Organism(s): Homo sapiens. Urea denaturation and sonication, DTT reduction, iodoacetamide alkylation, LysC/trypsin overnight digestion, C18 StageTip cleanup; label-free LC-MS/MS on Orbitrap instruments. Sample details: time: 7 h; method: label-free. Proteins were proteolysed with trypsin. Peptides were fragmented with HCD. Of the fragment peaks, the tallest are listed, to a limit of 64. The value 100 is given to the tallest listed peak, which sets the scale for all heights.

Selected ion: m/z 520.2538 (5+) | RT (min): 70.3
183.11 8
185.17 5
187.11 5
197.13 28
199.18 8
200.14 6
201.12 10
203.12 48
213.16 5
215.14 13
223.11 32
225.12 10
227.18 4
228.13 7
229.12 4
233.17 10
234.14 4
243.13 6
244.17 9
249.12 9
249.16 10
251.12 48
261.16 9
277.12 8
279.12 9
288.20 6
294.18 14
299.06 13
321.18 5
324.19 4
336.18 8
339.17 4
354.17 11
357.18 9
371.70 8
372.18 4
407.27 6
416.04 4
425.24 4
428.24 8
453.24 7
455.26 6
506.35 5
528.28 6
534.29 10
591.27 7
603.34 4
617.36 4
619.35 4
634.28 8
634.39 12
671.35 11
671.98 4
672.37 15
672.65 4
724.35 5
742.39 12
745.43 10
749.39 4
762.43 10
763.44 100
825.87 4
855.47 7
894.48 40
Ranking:
  ELEVLLM[+15.9949]CNKSYCAEIAHNVSSK - secure, 99%
PTMs: oxidation on M7; Molecular formula: C110H181N29O37S3; Calculated mass: 2596.2335 Da; Share of listed intensity explained: 20%; Measured neutral mass: 2596.233 Da
Peaks accounted for: 215.14: a2, 225.12: b2-H2O, 234.14: y2, 243.13: b2, 321.18: y3, 336.18: y6++, 354.17: b3-H2O, 371.70: y7++, 372.18: b3, 428.24: y8++, 453.24: b4-H2O, 528.28: y10++, 534.29: y5, 634.28: y17+++, 671.35: y6, 671.98: y18+++, 742.39: y7, 855.47: y8